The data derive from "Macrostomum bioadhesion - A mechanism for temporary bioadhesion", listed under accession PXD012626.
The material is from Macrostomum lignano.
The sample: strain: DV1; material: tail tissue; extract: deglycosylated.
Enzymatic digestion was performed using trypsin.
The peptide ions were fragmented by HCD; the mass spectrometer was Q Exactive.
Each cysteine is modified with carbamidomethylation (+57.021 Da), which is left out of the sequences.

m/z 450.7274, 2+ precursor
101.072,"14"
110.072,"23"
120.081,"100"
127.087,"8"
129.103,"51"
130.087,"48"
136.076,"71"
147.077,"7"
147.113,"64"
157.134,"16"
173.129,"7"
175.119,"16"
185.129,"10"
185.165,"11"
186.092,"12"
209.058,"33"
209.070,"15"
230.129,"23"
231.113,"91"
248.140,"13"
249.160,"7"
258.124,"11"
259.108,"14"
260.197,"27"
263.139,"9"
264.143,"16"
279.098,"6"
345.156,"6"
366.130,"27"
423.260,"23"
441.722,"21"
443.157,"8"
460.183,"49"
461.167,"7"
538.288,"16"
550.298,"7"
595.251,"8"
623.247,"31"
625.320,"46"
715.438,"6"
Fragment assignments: y(1) +K at 147.113, y(2) +L at 260.197, y(3) +Y at 423.260, y(4) +D at 538.288, y(5) +S at 625.320, y(1)-H2O at 129.103, y(1)-NH3 at 130.087, b(2)-H2O at 258.124, b(2)-NH3 at 259.108, b(3)-H2O at 345.156, b(4)-H2O at 460.183, b(4)-NH3 at 461.167, b(5)-H2O at 623.247, a(1) at 101.072, a(2) at 248.140, parent-H2O++ at 441.722, int DY at 279.098, int SDY at 366.130, imm F at 120.081, imm Y at 136.076
Candidate peptides:
1. QFSDYLK 99%
Formula: C42H61N9O13
Matched intensity: 66%
Bonds covered: 5 of 6
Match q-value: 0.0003